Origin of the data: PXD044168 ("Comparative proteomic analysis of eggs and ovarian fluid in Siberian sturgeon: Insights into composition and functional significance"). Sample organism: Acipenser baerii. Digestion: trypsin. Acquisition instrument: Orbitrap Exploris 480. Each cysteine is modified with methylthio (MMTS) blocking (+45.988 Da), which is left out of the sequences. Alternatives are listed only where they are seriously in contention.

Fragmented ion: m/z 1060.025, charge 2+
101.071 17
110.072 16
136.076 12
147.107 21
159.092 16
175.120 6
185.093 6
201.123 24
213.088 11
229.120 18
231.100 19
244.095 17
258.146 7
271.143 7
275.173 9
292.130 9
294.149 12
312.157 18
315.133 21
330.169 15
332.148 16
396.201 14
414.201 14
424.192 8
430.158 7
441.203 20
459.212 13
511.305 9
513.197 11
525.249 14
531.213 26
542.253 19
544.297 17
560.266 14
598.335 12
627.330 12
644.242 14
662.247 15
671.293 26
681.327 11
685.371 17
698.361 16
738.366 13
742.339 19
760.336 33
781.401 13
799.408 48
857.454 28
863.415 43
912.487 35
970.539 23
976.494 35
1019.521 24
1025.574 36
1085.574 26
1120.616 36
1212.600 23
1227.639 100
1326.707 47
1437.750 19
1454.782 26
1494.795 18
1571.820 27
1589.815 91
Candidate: DITETEAAQALLTAM[Oxidation]HLM[Oxidation]K
Match confidence: 0.99
Mods: oxidation on M15 and oxidation on M18 | Chemical formula: C89H151N23O32S2 | Calculated mass: 2118.0337 Da | Bond coverage: 9 of 18 | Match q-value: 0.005 | Residues the ladder does not order: D1-I2, E6-A7, A8-L11, T13-M15, H16-L17, M18-K19
Peak identities:
101.071  Imm-Q
110.072  Imm-H
201.123  a2
229.120  b2
271.143  int. AAQ
294.149  y2
312.157  b3-H2O
330.169  b3
332.148  int. TET
441.203  b4-H2O
459.212  b4
542.253  b5-H2O
544.297  y4
560.266  b5
627.330  y5-CH4SO
671.293  b6-H2O
742.339  b7-H2O
760.336  b7
863.415  y7
976.494  y8